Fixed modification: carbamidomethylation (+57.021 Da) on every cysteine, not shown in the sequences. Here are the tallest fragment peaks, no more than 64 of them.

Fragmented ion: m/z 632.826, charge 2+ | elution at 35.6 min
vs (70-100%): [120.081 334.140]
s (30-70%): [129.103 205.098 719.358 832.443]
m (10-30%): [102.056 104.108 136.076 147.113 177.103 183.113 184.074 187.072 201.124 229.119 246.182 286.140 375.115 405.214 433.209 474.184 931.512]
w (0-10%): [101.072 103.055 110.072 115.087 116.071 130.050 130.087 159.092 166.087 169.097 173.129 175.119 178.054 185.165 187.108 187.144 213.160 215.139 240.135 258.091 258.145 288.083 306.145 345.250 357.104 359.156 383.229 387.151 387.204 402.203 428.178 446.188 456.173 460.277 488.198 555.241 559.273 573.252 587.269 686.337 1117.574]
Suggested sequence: FGEVISGDDVVK [very high, 99%]
Modified residues: none | Formula: C56H89N13O20 | Monoisotopic mass: 1263.6347 Da | Bonds covered: 9 of 11 | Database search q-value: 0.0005 | Order taken from the database: S6-D8
Annotation: 102.06 [Imm-E]; 120.08 [Imm-F]; 129.10 [y(1)-H2O]; 130.09 [y(1)-NH3]; 147.11 [y(1)]; 173.13 [internal IS-CO]; 177.10 [a(2)]; 183.11 [internal IS-H2O]; 185.17 [internal VI-CO]; 187.07 [internal GE]; 201.12 [internal IS]; 205.10 [b(2)]; 213.16 [internal VI]; 229.12 [internal EV]; 240.14 [internal ISG-H2O]; 246.18 [y(2)]; 258.15 [internal ISG]; 286.14 [internal GEV]; 288.08 [internal GDD]; 306.15 [a(3)]; 334.14 [b(3)]; 345.25 [y(3)]; 375.12 [internal SGDD]; 387.15 [internal GDDV]; 405.21 [a(4)]; 433.21 [b(4)]; 460.28 [y(4)]; 719.36 [y(7)]; 832.44 [y(8)]; 931.51 [y(9)]; 1117.57 [y(11)]

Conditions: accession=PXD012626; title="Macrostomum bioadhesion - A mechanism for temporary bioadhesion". Material from Macrostomum lignano was analysed. Cleavage enzyme: Lys-N. Data were collected with HCD fragmentation on Q Exactive.